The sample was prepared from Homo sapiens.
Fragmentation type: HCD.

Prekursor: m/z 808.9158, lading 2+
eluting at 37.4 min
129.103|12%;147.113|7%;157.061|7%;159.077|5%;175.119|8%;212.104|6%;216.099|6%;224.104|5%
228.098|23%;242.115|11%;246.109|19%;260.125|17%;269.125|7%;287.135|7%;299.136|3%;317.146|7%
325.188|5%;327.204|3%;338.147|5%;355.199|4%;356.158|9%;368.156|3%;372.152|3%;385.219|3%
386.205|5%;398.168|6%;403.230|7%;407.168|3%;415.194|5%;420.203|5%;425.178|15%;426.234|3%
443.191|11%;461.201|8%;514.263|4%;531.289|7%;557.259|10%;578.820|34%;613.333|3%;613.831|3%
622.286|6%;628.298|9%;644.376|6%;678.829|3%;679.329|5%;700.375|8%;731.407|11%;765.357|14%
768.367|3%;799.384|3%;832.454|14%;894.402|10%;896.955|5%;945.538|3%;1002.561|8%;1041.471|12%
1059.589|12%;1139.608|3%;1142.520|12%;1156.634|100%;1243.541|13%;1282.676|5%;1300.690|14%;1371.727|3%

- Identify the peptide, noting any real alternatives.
  SSAAGSPGGLTSLQQQK
Conf.: 0.99

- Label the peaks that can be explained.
  147.113 y(1), 403.230 y(3), 531.289 y(4), 644.376 y(5), 731.407 y(6), 832.454 y(7), 945.538 y(8), 1002.561 y(9), 1059.589 y(10), 1156.634 y(11), 578.820 y(11)++, 1300.690 y(13), 1371.727 y(14), 246.109 b(3), 317.146 b(4), 461.201 b(6), 129.103 y(1)-H2O, 385.219 y(3)-H2O, 386.205 y(3)-NH3, 514.263 y(4)-NH3, 1139.608 y(11)-NH3, 613.333 y(12)-H2O++, 1282.676 y(13)-H2O, 157.061 b(2)-H2O, 228.098 b(3)-H2O, 299.136 b(4)-H2O, 356.158 b(5)-H2O, 443.191 b(6)-H2O, 159.077 internal-SA, 212.104 internal-PGG, 216.099 internal-AGS, 224.104 internal-GSP-H2O, 242.115 internal-GSP, 287.135 internal-SAAG, 325.188 internal-PGGL, 426.234 internal-PGGLT, 613.831 y(12)-H2O++ 13C

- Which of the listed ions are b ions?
  b3, b4 and b6.

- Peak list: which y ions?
  y1, y3, y4, y5, y6, y7, y8, y9, y10, y11, y13 and y14.

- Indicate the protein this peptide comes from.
  Vacuolar protein sorting-associated protein 37A (VPS37A, Q8NEZ2), residues 13 to 29.

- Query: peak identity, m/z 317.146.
  m/z 317.146 represents b(4), namely the first 4 residues (SSAA), charge 1+.